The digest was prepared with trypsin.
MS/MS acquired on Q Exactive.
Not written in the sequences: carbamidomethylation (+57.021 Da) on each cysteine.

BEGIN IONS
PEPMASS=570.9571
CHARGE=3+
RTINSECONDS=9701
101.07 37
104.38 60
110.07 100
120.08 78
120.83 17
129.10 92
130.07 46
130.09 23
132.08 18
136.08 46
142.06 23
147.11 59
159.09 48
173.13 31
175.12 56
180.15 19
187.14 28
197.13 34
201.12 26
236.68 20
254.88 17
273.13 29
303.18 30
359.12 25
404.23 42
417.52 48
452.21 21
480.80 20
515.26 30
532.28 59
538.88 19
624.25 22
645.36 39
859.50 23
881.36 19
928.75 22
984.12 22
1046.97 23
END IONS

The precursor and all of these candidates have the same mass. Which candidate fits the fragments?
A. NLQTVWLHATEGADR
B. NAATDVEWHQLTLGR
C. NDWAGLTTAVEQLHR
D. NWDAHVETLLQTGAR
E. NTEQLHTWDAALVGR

D fits best.

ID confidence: 99%
Assignments: 175.12 y1, 303.18 y3, 404.23 y4, 532.28 y5, 645.36 y6, 859.50 y8, 624.25 b5, 515.26 y5-NH3, 273.13 a2, 101.07 Q immonium, 110.07 H immonium, 159.09 W immonium